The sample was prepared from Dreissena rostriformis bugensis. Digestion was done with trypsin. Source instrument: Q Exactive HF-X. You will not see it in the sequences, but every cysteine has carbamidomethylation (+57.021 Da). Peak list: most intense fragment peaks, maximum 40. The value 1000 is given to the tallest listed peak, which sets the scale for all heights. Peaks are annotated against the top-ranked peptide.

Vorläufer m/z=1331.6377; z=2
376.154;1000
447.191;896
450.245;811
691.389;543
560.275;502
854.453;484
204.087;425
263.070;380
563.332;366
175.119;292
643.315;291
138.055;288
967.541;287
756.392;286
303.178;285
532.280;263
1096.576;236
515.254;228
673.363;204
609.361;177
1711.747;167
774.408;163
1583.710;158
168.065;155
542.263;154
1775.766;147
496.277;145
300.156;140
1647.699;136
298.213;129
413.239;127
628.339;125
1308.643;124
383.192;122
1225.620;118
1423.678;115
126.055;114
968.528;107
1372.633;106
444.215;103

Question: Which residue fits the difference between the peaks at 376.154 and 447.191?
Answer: Measured gap 71.037 versus residue mass 71.037: a match to alanine (A).

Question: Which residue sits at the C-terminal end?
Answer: Arginine (R)

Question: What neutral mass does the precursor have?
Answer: Take the m/z, subtract 1.00728, multiply what remains by 2, and you get 2661.261 Da.

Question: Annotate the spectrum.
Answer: {"175.119": "y1", "263.070": "b2", "298.213": "internal LAL", "300.156": "internal DLA", "303.178": "y2", "376.154": "b3", "383.192": "b4-CH4SO", "413.239": "internal DLAL", "447.191": "b4", "450.245": "y3", "496.277": "b5-CH4SO", "532.280": "a5", "542.263": "b5-H2O", "560.275": "b5", "563.332": "y4", "609.361": "b6-CH4SO", "673.363": "b6", "691.389": "y5", "756.392": "b7-H2O", "774.408": "b7", "854.453": "y6", "967.541": "y7", "1096.576": "y8", "1225.620": "y9", "1423.678": "y11-CH4SO", "1583.710": "y12-CH4SO", "1647.699": "y12", "1775.766": "y13"}

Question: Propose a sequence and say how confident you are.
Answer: M(ox)DLALLTLQCDM(ox)EELYQIFQR
Certainty: 99%

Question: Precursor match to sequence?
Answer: The theoretical m/z is 1331.6317, which gives an error of +4.5 ppm.

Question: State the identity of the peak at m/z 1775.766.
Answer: The m/z 1775.766 peak is y13, meaning the last 13 residues (QCDMEELYQIFQR), charge 1+.

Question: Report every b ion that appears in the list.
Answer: b2, b3, b4, b5, b6 and b7.